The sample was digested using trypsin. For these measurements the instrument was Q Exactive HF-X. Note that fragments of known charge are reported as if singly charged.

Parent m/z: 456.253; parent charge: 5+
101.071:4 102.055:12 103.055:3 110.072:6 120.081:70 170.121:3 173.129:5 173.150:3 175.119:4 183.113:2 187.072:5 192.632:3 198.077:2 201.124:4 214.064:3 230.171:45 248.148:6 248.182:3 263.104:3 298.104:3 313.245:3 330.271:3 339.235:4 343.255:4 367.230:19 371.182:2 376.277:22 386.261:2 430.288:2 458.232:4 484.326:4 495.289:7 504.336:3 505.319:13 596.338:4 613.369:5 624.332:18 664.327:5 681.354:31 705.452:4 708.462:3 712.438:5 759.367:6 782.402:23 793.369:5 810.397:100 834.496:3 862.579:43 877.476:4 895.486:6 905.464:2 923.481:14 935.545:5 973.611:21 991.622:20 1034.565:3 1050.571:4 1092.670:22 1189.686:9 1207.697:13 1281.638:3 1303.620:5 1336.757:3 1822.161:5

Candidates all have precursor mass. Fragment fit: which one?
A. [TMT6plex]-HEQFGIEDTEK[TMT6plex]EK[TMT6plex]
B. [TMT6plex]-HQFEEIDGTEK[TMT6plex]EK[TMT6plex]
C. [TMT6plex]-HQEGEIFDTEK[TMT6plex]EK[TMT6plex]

C, that is, [TMT6plex]-HQEGEIFDTEK[TMT6plex]EK[TMT6plex].

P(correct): 99%
Fragment annotation: [(101.071, "Imm-Q"), (102.055, "Imm-E"), (110.072, "Imm-H"), (120.081, "Imm-F"), (187.072, "int. EG"), (230.171, "tag ion"), (248.148, "b2^2+"), (263.104, "int. FD"), (339.235, "a1"), (367.230, "b1"), (376.277, "y1"), (495.289, "b2"), (505.319, "y2"), (596.338, "a3"), (624.332, "b3"), (664.327, "b4-NH3"), (681.354, "b4"), (782.402, "a5"), (793.369, "b5-NH3"), (810.397, "b5"), (862.579, "y3"), (895.486, "a6"), (905.464, "b6-H2O"), (923.481, "b6"), (973.611, "y4-H2O"), (991.622, "y4"), (1092.670, "y5"), (1189.686, "y6-H2O"), (1207.697, "y6"), (1336.757, "y7-H2O")]